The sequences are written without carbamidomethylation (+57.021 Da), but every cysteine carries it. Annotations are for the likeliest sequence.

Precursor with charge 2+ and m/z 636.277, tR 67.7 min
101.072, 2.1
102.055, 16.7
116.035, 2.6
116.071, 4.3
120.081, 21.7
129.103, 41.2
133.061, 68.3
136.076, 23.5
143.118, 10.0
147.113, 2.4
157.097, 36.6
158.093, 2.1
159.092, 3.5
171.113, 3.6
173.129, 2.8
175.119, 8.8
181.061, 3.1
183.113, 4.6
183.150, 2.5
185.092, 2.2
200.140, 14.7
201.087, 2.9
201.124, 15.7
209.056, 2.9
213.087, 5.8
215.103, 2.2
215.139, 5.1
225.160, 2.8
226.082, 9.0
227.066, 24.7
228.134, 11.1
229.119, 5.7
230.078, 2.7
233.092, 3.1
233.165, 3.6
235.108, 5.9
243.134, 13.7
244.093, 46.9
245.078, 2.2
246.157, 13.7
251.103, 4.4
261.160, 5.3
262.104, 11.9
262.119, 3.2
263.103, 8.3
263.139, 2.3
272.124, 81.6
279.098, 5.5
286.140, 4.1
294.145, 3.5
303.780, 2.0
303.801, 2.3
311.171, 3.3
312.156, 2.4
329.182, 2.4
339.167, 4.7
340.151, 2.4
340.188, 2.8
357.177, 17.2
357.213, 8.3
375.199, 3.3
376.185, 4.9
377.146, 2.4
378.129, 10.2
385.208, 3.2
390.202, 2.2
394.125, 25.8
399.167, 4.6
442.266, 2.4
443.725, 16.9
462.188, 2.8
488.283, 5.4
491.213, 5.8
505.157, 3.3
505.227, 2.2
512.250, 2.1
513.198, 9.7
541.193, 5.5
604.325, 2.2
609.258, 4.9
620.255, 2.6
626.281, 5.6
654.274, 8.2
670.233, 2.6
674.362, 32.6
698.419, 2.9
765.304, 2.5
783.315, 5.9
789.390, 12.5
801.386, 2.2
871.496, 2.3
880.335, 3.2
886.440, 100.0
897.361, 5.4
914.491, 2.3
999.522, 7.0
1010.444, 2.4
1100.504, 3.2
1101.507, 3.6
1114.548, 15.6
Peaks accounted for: 133.061 y1; 262.104 y2; 279.098 b2; 394.125 b3; 541.193 b4; 654.274 b5; 783.315 b6; 897.361 b7; 1010.444 b8; 116.035 y1-NH3; 244.093 y2-H2O; 245.078 y2-NH3; 357.177 y3-H2O; 765.304 b6-H2O; 880.335 b7-NH3; 251.103 a2; 513.198 a4; 626.281 a5; 376.185 internal-DFL; 378.129 internal-DDF; 390.202 internal-FLE; 491.213 internal-DDFL; 505.227 internal-DFLE; 102.055 immonium E; 120.081 immonium F; 136.076 immonium Y
Hits: {"YDDFLENIEN": "very strong, 99%"}
Mods: none
Molecular formula: C56H78N12O22
Cleavages seen: 8 of 9
Termini: one end was not made by the enzyme

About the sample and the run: The sample was sourced from Actinia fragacea. The sample: extract: SDT buffer protein extract, trypsin digest. Proteins were subjected to digestion with trypsin. Measured on Q Exactive HF (HCD).